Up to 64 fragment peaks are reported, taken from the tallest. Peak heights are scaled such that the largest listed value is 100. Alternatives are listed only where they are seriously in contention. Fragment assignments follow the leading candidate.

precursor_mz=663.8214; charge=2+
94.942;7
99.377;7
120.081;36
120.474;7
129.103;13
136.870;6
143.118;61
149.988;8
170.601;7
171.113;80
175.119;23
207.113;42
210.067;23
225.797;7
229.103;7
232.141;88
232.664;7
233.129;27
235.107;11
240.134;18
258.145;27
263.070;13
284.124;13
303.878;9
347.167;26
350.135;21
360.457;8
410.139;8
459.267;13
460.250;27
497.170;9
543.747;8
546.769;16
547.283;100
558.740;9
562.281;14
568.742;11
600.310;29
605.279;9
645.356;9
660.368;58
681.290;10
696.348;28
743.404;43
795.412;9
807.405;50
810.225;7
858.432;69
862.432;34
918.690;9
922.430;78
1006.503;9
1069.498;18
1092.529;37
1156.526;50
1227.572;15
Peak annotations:
  120.081 imm. F
  143.118 a2
  171.113 b2
  175.119 y1
  207.113 internal SF-CO
  232.141 y2
  235.107 internal SF
  240.134 b3-H2O
  258.145 b3
  263.070 internal DM(ox)
  347.167 y3
  350.135 internal SFD
  410.139 internal FDM(ox)
  460.250 y4
  497.170 internal SFDM(ox)
  547.283 y5
  605.279 y11-H2O(2+)
  660.368 y6
  743.404 y7-CH4SO
  807.405 y7
  858.432 y8-CH4SO
  922.430 y8
  1069.498 y9
  1092.529 y10-CH4SO
  1156.526 y10
  1227.572 y11
Hits:
- VASFDM(ox)LSIDGR, 0.99
PTMs: oxidation on M6; Elemental formula: C56H91N15O20S; Calculated monoisotopic mass: 1325.6286 Da; Explained intensity: 73%; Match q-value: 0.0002; Protein match: Exosortase/archaeosortase family protein (NCAV_0569, A0A2K5AQ47); Position in protein: 376-387; Taxon: Candidatus Nitrosocaldus; Precursor neutral mass: 1325.628 Da; Stretches of unproven order: none

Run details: Sample: Candidatus Nitrosocaldus cavascurensis. Recorded for this sample: material: cell membrane fraction; medium: freshwater medium with 1 mM ammonium chloride and 1 mM pyruvate; setting: bioreactor batch culture at 68 °C, pH 7.0; extract: n-dodecyl-beta-D-maltoside solubilized membrane proteins, blue-native PAGE gel bands. For digestion, trypsin was used. Acquisition instrument: Q Exactive HF. Fragments with a clear isotope pattern were recalculated as singly charged ions.